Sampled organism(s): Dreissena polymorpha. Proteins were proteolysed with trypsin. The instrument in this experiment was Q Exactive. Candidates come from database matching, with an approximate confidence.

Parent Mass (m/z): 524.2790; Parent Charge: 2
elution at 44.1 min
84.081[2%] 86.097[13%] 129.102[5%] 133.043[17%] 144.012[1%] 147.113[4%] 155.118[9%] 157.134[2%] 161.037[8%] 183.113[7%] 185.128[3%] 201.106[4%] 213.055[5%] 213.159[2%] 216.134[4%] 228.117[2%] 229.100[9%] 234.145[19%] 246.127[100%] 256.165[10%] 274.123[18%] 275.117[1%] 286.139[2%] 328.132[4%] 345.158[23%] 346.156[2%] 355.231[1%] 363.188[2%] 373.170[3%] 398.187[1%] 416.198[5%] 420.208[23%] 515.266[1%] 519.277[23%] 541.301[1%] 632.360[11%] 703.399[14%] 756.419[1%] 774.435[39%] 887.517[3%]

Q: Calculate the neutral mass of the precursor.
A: 1046.543 Da; that is (m/z − 1.00728) times 2.

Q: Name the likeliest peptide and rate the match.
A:
1. C(cam)LAAIVGESK [very high, 99%]

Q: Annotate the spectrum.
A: y1 at 147.113; y2 at 234.145; y3 at 363.188; y4 at 420.208; y5 at 519.277; y6 at 632.360; y7 at 703.399; y8 at 774.435; y9 at 887.517; b2 at 274.123; b3 at 345.158; b4 at 416.198; y1-H2O at 129.102; y2-H2O at 216.134; y3-NH3 at 346.156; y8-H2O at 756.419; b4-H2O at 398.187; a1 at 133.043; a2 at 246.127; LA-CO internal at 157.134; LA internal at 185.128; IV internal at 213.159; LAA internal at 256.165; VGE internal at 286.139; AAIV internal at 355.231; VGES internal at 373.170; imm(K-NH3) at 84.081; imm(L/I) at 86.097

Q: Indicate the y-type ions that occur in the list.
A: y1, y2, y3, y4, y5, y6, y7, y8 and y9.

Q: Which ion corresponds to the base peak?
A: The peak at m/z 246.127 comes from a2, that is, the first 2 residues (CL), charge 1+, minus CO.